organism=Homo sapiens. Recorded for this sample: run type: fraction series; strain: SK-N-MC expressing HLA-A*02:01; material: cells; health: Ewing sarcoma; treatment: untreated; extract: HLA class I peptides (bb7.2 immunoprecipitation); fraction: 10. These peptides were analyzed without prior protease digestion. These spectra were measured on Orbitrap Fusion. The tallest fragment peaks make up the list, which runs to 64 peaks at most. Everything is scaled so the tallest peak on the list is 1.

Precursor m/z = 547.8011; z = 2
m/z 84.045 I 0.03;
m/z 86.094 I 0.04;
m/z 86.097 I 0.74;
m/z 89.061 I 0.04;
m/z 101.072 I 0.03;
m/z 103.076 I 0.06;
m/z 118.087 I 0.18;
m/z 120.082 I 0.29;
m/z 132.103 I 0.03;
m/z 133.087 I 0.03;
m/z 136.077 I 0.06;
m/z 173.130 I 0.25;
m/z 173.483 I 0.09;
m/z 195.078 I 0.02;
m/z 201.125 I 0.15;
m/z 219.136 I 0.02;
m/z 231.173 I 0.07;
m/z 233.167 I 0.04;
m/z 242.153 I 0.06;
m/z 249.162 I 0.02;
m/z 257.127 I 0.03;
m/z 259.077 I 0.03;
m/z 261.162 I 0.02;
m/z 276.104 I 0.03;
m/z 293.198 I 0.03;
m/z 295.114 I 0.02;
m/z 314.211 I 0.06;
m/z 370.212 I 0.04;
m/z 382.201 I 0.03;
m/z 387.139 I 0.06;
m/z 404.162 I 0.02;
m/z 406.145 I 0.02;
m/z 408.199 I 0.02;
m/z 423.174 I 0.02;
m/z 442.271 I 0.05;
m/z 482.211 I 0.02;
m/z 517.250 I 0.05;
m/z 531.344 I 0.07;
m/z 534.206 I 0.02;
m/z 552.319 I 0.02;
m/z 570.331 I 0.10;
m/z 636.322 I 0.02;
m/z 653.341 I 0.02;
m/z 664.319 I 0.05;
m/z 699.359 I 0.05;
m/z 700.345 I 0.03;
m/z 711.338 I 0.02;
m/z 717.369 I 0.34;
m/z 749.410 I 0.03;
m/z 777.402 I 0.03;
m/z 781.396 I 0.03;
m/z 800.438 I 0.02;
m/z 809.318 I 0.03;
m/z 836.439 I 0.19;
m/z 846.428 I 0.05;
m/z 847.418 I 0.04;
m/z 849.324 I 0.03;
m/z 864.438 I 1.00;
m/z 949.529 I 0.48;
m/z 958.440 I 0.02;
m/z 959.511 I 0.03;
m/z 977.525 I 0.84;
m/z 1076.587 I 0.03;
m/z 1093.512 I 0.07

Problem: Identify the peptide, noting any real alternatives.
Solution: SLLQQM[Oxidation]FIV (high, 99%)

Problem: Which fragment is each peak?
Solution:
imm Q-NH3 84.045
imm L/I 86.097
imm Q 101.072
y1 118.087
imm F 120.082
a2 173.130
b2 201.125
y2 231.173
internal FI-CO 233.167
internal LQ 242.153
internal QQ 257.127
internal FI 261.162
internal QM[Oxidation] 276.104
internal M[Oxidation]F 295.114
b3 314.211
internal LQQ 370.212
internal QQM[Oxidation] 404.162
internal M[Oxidation]FI 408.199
internal QM[Oxidation]F 423.174
b4 442.271
internal LQQM[Oxidation] 517.250
b5-H2O 552.319
b5 570.331
y5 653.341
b6-H2O 699.359
b6-NH3 700.345
b6 717.369
y6 781.396
b7-CH4SO 800.438
a7 836.439
b7-H2O 846.428
b7-NH3 847.418
b7 864.438
a8 949.529
b8-H2O 959.511
b8 977.525